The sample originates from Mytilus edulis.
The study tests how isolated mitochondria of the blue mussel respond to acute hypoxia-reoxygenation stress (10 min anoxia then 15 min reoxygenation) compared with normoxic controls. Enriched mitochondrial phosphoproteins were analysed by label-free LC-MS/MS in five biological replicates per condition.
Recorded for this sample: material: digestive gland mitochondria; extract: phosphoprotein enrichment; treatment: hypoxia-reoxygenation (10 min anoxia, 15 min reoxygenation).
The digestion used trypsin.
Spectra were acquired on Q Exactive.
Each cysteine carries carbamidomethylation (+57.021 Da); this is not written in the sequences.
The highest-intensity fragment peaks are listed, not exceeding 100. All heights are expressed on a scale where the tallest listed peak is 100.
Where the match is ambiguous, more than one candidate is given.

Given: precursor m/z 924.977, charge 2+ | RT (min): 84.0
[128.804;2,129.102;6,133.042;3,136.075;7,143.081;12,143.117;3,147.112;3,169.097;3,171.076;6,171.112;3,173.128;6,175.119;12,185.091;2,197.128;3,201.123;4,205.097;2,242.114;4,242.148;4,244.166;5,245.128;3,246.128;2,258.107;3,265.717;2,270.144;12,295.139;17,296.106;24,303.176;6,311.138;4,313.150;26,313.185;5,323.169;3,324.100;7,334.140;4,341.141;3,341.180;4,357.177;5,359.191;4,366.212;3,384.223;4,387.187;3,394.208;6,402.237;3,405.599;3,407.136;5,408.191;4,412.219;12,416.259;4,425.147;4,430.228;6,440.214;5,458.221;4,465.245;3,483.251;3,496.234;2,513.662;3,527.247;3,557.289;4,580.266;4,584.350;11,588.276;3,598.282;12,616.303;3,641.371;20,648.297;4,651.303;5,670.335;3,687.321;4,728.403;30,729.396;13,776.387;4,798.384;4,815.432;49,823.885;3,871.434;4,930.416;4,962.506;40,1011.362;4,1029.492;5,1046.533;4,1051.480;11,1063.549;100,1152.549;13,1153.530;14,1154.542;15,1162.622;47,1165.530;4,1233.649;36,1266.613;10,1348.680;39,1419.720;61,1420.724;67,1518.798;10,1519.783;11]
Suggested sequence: AASTVADAVTFSSGPAIQR
Probability: 99%
Next best: -
Mods: none | Theoretical neutral mass: 1847.9377 Da | Matched intensity: 67% | Cleavages seen: 15 of 18 | Protein's organism: Mytilus edulis | Residues whose order the peaks leave open: S3-T4, P15-A16
Explained peaks: 143.08 b2+, 143.12 int(VA-CO), 169.10 int(PA), 171.11 int(VA), 173.13 int(TV-CO), 175.12 y1+, 201.12 int(TV), 242.11 int(SGP), 242.15 int(IQ), 258.11 int(ADA), 303.18 y2+, 313.15 b4-H2O+, 313.19 int(AIQ), 357.18 int(VADA), 359.19 int(ASTV), 387.19 int(TVAD), 402.24 a5+, 412.22 b5-H2O+, 416.26 y3+, 430.23 b5+, 483.25 b6-H2O+, 584.35 y5+, 598.28 b7-H2O+, 641.37 y6+, 728.40 y7+, 815.43 y8+, 962.51 y9+, 1046.53 y10-NH3+, 1063.55 y10+, 1162.62 y11+, 1233.65 y12+, 1348.68 y13+, 1419.72 y14+, 1420.72 y14+ 13C, 1518.80 y15+